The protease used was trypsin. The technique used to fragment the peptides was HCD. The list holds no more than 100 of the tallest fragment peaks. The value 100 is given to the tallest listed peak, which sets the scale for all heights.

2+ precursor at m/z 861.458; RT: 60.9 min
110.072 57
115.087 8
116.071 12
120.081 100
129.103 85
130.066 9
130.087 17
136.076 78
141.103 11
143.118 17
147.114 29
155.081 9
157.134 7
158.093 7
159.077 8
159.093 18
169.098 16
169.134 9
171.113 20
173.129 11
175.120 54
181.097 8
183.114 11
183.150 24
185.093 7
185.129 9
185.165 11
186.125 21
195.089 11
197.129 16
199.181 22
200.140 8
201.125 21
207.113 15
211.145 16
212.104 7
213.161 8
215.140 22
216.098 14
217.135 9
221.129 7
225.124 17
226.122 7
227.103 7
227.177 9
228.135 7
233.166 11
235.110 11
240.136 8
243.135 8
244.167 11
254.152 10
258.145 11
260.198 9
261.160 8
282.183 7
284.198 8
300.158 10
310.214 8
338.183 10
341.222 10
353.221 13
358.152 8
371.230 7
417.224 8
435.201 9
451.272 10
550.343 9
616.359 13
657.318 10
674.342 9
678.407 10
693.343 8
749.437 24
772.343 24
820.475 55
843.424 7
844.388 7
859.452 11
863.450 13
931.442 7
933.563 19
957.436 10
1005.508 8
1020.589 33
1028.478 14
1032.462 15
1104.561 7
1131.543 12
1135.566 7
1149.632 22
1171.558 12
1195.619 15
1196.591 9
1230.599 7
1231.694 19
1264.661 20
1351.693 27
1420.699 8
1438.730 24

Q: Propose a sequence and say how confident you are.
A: LGLSSDESIAAQVLYR [confident, 99%]

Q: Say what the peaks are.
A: y1 +R = 175.120, y2 +Y = 338.183, y3 +L = 451.272, y4 +V = 550.343, y5 +Q = 678.407, y6 +A = 749.437, y7 +A = 820.475, y8 +I = 933.563, y9 +S = 1020.589, y10 +E = 1149.632, y11 +D = 1264.661, y12 +S = 1351.693, y13 +S = 1438.730, b2 +LG = 171.113, b3 +L = 284.198, b4 +S = 371.230, y1-17 = 158.093, y13-18 = 1420.699, b4-18 = 353.221, a2 = 143.118, internal-GLS-18 = 240.136, internal-GLS = 258.145, internal-QVL = 341.222, Y immonium = 136.076

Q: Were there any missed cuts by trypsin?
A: No, none.

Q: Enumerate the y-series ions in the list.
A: y1, y2, y3, y4, y5, y6, y7, y8, y9, y10, y11, y12 and y13.

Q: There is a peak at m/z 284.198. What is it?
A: The annotation at m/z 284.198 is b3, which stands for the first 3 residues (LGL), charge 1+.